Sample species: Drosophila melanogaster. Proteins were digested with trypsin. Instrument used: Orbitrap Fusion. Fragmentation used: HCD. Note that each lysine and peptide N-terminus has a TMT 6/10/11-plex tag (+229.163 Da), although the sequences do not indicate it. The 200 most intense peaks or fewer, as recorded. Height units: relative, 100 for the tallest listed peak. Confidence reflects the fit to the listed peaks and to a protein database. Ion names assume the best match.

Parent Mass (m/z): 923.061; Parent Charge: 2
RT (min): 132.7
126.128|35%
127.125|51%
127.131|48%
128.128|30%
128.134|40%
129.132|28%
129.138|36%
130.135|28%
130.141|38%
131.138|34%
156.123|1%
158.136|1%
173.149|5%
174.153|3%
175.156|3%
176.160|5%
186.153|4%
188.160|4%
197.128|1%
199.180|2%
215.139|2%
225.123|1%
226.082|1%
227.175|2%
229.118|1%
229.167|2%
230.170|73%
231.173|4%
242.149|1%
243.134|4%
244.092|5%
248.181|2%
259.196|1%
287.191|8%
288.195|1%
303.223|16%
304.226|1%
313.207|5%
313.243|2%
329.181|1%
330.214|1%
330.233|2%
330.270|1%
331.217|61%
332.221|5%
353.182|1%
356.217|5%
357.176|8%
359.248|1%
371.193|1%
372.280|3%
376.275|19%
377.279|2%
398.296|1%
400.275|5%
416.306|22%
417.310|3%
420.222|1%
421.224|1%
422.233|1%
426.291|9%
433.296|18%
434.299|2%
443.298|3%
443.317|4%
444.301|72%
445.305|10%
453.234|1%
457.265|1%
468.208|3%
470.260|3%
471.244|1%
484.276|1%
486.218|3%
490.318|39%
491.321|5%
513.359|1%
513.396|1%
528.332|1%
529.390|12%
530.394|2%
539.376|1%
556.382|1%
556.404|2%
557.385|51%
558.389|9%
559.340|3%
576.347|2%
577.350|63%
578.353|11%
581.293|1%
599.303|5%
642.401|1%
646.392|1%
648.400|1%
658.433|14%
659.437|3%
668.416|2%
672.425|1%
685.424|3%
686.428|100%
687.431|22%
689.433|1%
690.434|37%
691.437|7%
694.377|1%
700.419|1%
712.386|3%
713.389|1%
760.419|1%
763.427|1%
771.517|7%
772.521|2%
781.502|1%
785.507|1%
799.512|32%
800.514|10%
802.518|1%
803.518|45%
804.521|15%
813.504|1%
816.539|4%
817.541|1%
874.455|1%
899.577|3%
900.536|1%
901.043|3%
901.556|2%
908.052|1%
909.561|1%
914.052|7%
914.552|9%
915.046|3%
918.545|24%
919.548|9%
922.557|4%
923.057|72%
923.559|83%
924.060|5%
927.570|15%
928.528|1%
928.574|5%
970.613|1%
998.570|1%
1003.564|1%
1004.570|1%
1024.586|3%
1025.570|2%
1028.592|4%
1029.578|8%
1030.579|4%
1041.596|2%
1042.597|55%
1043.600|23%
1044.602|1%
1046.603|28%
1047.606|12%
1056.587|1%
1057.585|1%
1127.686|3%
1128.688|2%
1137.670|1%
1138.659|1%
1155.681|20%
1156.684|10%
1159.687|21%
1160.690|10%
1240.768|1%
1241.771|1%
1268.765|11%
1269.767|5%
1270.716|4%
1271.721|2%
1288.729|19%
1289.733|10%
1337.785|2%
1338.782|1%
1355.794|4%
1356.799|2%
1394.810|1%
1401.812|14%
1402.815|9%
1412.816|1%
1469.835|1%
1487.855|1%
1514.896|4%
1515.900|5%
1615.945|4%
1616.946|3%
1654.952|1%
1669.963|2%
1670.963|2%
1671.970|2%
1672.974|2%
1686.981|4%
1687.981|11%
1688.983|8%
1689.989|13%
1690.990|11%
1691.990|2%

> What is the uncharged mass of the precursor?
Take the m/z, subtract 1.00728, multiply what remains by 2, and you get 1844.107 Da.

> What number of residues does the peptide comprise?
Residue count: 13.

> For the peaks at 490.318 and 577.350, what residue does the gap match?
For a gap of 87.032, the match is serine (S), with residue mass 87.032.

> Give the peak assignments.
376.275,y(1)
433.296,y(2)
490.318,y(3)
577.350,y(4)
690.434,y(5)
803.518,y(6)
918.545,y(7)
1046.603,y(8)
1159.687,y(9)
1288.729,y(10)
1401.812,y(11)
1514.896,y(12)
331.217,b(1)
444.301,b(2)
557.385,b(3)
686.428,b(4)
799.512,b(5)
927.570,b(6)
1042.597,b(7)
1155.681,b(8)
1268.765,b(9)
1355.794,b(10)
1412.816,b(11)
1469.835,b(12)
359.248,y(1)-NH3
559.340,y(4)-H2O
672.425,y(5)-H2O
785.507,y(6)-H2O
900.536,y(7)-H2O
1028.592,y(8)-H2O
1029.578,y(8)-NH3
1270.716,y(10)-H2O
426.291,b(2)-H2O
539.376,b(3)-H2O
668.416,b(4)-H2O
781.502,b(5)-H2O
909.561,b(6)-H2O
1024.586,b(7)-H2O
1025.570,b(7)-NH3
1137.670,b(8)-H2O
1138.659,b(8)-NH3
1337.785,b(10)-H2O
1394.810,b(11)-H2O
303.223,a(1)
416.306,a(2)
529.390,a(3)
658.433,a(4)
771.517,a(5)
899.577,a(6)
1127.686,a(8)
1240.768,a(9)
914.052,p-H2O++
914.552,p-NH3++
923.057,p++
199.180,int II-CO
215.139,int IE-CO
225.123,int IE-H2O
227.175,int II
229.118,int DL
242.149,int IQ
243.134,int IE
244.092,int QD
353.182,int EIQ-H2O
356.217,int IIE
357.176,int IQD
371.193,int EIQ
470.260,int IQDL
484.276,int IEIQ
486.218,int EIQD
230.170,cleaved tag
126.128,reporter
127.125,reporter
127.131,reporter
128.128,reporter
128.134,reporter
129.132,reporter
129.138,reporter
130.135,reporter
130.141,reporter
131.138,reporter
231.173,cleaved tag 13C
304.226,a(1) 13C
332.221,b(1) 13C
377.279,y(1) 13C
417.310,a(2) 13C
434.299,y(2) 13C
445.305,b(2) 13C
491.321,y(3) 13C
530.394,a(3) 13C
558.389,b(3) 13C
578.353,y(4) 13C
659.437,a(4) 13C
687.431,b(4) 13C
691.437,y(5) 13C
772.521,a(5) 13C
800.514,b(5) 13C
804.521,y(6) 13C
915.046,p-NH3++ 13C
919.548,y(7) 13C
923.559,p++ 13C
924.060,p++ 13C2
928.574,b(6) 13C
1030.579,y(8)-NH3 13C
1043.600,b(7) 13C
1044.602,b(7) 13C2
1047.606,y(8) 13C
1128.688,a(8) 13C
1156.684,b(8) 13C
1160.690,y(9) 13C
1241.771,a(9) 13C
1269.767,b(9) 13C
1271.721,y(10)-H2O 13C
1289.733,y(10) 13C
1338.782,b(10)-H2O 13C
1356.799,b(10) 13C
1402.815,y(11) 13C
1515.900,y(12) 13C

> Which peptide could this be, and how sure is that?
TIIEIQDLLSGGK [very high]

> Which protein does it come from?
GH21490p (Dmel\CG6484, Q7K3P6), residues 443 to 455.